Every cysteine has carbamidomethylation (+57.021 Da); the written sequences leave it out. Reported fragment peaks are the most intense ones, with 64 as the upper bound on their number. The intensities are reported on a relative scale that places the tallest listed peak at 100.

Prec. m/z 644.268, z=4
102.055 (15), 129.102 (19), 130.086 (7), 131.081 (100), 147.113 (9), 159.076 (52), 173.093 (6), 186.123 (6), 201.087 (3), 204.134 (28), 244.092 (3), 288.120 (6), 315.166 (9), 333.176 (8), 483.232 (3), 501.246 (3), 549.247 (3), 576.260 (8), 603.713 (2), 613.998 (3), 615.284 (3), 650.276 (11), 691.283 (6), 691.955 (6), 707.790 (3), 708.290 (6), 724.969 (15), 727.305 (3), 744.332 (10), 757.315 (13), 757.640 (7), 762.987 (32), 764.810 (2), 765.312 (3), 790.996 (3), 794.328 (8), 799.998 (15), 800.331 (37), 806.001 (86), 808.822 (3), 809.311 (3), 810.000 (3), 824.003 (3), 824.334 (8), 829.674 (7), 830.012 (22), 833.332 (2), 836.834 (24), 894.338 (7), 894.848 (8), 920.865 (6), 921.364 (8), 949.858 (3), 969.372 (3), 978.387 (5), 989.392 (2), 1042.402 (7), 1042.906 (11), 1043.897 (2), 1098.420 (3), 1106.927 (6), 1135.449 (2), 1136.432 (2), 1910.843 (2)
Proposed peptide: SAENTRQN(deam)GSNDSDRYSDNEEGK
Estimated probability: 85%
Alternative assignments: SAEN(deam)TRQNGSNDSDRYSDNEEGK [5%]
Mods: deamidation on N8
Elemental formula: C98H152N34O48
Calculated monoisotopic mass: 2573.0498 Da
Explained intensity: 68%
Bond coverage: 15 of 22
Source protein: Lamina-associated polypeptide 2, isoform alpha (TMPO, P42166)
Position in protein: 168-190
Species: Homo sapiens
Measured neutral mass: 2573.043 Da
Order not shown by the fragments: T5-Q7, G9-S10, S13-D14, R15-S17, N19-E20
Peaks accounted for for the first candidate:
m/z 131.081: a2
m/z 806.001: y21^3
m/z 159.076: b2
m/z 762.987: y20^3
m/z 204.134: y2
m/z 836.834: y15^2
m/z 129.102: y1-H2O
m/z 102.055: immonium E
m/z 724.969: y19^3
m/z 650.276: y11^2
m/z 147.113: y1
m/z 315.166: y3-H2O
m/z 333.176: y3
m/z 576.260: y5
m/z 894.338: y16^2
m/z 829.674: y22^3
m/z 130.086: y1-NH3
m/z 691.283: y6
m/z 173.093: internal AE-CO
m/z 288.120: b3
m/z 186.123: y2-H2O
m/z 810.000: b22^3
m/z 949.858: y17-NH3^2
m/z 549.247: y9^2
m/z 808.822: b15-NH3^2
m/z 707.790: y12^2
m/z 244.092: internal EN
m/z 201.087: internal AE
m/z 765.312: y13^2 iso1
m/z 764.810: y13^2
m/z 1135.449: y20-NH3^2

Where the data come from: The sample derives from Homo sapiens. Recorded for this sample: method: Q Exactive, LC-MS/MS. Ion dissociation was performed by HCD.